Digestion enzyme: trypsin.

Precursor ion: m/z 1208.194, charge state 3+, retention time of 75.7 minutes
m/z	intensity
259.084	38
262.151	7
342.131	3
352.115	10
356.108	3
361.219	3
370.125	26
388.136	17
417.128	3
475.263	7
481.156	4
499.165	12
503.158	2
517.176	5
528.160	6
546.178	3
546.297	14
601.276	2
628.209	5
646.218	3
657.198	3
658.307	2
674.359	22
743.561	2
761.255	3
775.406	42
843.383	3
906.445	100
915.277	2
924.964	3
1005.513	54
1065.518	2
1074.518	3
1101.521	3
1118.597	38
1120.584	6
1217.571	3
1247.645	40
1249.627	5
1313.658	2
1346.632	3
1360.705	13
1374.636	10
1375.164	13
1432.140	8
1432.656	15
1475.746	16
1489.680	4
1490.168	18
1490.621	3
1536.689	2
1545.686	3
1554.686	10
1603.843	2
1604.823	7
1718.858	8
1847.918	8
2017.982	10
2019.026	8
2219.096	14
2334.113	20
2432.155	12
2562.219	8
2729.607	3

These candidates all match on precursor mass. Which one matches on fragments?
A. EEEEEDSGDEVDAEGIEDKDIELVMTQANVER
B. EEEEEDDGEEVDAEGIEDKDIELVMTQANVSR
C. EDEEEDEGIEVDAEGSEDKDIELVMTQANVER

Which one? B, EEEEEDDGEEVDAEGIEDKDIELVMTQANVSR.

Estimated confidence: 0.99
Labelled peaks: 262.151 is y2; 361.219 is y3; 370.125 is b3-H2O; 388.136 is b3; 417.128 is int. EDDG; 475.263 is y4; 499.165 is b4-H2O; 503.158 is int. EEED; 517.176 is b4; 546.297 is y5; 628.209 is b5-H2O; 646.218 is b5; 674.359 is y6; 761.255 is b6; 775.406 is y7; 906.445 is y8; 915.277 is b8-H2O; 1005.513 is y9; 1065.518 is y19-NH3++; 1118.597 is y10; 1247.645 is y11; 1360.705 is y12; 1475.746 is y13; 1603.843 is y14; 1718.858 is y15; 1847.918 is y16